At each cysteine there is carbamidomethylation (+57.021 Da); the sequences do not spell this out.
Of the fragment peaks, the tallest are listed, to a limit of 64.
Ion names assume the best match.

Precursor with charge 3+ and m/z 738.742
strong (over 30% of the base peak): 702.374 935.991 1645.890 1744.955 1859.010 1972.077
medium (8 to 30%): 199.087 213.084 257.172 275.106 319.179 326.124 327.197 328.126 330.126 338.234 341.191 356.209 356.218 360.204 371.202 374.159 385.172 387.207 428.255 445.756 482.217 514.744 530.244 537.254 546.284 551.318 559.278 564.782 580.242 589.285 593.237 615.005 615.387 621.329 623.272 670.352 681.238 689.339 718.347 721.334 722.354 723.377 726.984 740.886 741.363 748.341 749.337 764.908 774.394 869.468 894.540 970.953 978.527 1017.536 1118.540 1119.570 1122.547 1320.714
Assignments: 589.285 is y5, 702.374 is y6 +I, 1645.890 is y14, 1744.955 is y15 +V, 1859.010 is y16 +N, 1972.077 is y17 +L, 356.218 is b3 +ELL, 764.908 is y13-H2O 2+, 551.318 is b5-H2O, 371.202 is VDR internal
Best candidate: ELLNVVDRPILSYIVEEGR, probability 0.90
Mods: none
Chemical formula: C99H164N26O31
Monoisotopic mass: 2213.2056 Da
Cleavages seen: 6 of 18
From protein: UTP--glucose-1-phosphate uridylyltransferase (CCNA_03752, A0A0H3CCD6)
Residues: 35-53
Species: Caulobacter vibrioides
Stretches of unproven order: E1-L2, V6-Y13, V15-R19

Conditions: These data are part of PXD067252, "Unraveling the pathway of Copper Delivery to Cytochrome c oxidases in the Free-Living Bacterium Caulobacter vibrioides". The origin of the sample is Caulobacter vibrioides NA1000. Recorded for this sample: strain: NA1000; material: whole cells. The protease used was trypsin. Acquisition was done on timsTOF Pro.